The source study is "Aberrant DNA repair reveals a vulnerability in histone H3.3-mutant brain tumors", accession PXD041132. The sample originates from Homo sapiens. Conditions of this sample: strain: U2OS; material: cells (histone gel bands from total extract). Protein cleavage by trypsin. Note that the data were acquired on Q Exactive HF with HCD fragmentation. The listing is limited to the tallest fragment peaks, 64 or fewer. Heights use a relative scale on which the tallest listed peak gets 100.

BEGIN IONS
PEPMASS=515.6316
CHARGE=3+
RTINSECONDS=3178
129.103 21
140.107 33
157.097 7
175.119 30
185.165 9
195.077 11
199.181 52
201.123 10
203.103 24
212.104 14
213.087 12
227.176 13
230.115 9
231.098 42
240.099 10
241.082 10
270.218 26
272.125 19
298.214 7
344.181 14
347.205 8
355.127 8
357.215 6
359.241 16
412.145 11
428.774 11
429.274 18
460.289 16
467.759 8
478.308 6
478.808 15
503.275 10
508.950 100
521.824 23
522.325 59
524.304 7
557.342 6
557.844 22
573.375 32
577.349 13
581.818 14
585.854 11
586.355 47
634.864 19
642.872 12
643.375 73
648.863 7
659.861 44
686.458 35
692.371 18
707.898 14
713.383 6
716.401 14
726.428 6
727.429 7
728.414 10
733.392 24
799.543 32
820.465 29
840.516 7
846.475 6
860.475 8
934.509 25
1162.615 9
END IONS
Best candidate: IIGVDINKDK[Propionyl]FAR
ID confidence: fairly high
PTMs: propionylation on K10
Chemical formula: C70H117N19O20
Calculated mass: 1543.8722 Da
Precursor mass error: +0.5 ppm
Matched intensity: 25%
Cleavages seen: 9 of 12
Protein match: Alcohol dehydrogenase class-3 (ADH5, P11766)
Protein positions: 219-231
Species: Homo sapiens
Residues whose order the peaks leave open: G3-V4, K10-A12
What each peak is: 175.119 y1 | 577.349 y4 | 692.371 y5 | 820.465 y6 | 934.509 y7 | 467.759 y7++ | 524.304 y8++ | 1162.615 y9 | 581.818 y9++ | 659.861 y11++ | 716.401 y12++ | 227.176 b2 | 707.898 y12-NH3++ | 199.181 a2 | 272.125 GVD internal